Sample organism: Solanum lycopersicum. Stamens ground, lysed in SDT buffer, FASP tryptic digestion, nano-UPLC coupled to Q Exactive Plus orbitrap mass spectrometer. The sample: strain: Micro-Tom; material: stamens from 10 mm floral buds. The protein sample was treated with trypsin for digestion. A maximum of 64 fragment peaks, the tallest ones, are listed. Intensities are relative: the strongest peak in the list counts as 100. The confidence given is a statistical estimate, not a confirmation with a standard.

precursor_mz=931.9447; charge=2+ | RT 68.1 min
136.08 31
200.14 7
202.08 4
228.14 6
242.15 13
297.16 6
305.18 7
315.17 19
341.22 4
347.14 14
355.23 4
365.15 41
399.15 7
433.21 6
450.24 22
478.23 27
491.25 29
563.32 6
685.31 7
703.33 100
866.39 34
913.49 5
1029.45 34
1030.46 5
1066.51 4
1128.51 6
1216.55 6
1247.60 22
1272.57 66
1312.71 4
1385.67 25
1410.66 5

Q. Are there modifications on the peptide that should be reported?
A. None.

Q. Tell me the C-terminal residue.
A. K = lysine.

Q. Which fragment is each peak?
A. 136.08: Imm-Y, 200.14: y2-H2O, 202.08: internal-SN, 228.14: internal-NL, 297.16: internal-SNL-H2O, 305.18: y3, 315.17: internal-SNL, 341.22: internal-NLI, 347.14: b3-H2O, 365.15: b3, 399.15: internal-PDGE, 450.24: a4, 478.23: b4, 491.25: y5, 685.31: y7-H2O, 703.33: y7, 866.39: y8, 1029.45: y9, 1128.51: y10, 1272.57: y12, 1385.67: y13

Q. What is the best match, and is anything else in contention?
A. YSNLIGSVYYPDGESAK
Confidence: confident, 99%

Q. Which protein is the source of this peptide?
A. Uncharacterized protein (A0A3Q7FTM5), residues 971 to 987 (other genes whose proteins hold it: 1).

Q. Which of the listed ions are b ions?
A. b3 and b4.

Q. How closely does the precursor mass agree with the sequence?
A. That is an error of +0.8 ppm, since the calculated m/z is 931.9440.